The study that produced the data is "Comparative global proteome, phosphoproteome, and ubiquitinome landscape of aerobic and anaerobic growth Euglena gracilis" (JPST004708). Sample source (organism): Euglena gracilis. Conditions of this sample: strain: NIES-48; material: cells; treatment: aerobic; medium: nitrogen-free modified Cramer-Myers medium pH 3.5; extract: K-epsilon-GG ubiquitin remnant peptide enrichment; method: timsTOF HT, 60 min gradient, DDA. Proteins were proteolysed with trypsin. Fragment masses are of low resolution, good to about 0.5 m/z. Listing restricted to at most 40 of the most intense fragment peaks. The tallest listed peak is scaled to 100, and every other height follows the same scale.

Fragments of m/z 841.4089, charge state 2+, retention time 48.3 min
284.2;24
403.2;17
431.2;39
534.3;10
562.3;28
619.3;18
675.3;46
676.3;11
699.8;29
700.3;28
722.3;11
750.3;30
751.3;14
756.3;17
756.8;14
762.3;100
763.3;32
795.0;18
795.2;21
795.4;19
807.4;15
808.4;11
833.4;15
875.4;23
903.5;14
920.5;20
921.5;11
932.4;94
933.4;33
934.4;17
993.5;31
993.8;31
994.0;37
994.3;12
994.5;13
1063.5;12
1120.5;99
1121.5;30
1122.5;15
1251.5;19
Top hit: GILFMGMGISGGEEGAR
Certainty: 99%
Mods: none; Mass error: +4.1 ppm; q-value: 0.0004; Protein: 6-phosphogluconate dehydrogenase, decarboxylating (gnd, B2NIV9); Position in protein: 121-137
Peaks accounted for: 762.3: y8 | 1120.5: y12 | 932.4: y10 | 675.3: y7 | 431.2: b4 | 933.4: y10 13C | 763.3: y8 13C | 750.3: b7 | 699.8: y14^2 | 562.3: b5 | 284.2: b3 | 875.4: y9 | 920.5: b9 | 1251.5: y13 | 619.3: b6 | 403.2: a4 | 756.3: y15^2 | 833.4: precursor-17^2 | 807.4: b8 | 751.3: b7 13C | 1063.5: y11 | 921.5: b9 13C | 676.3: y7 13C | 722.3: a7 | 534.3: a5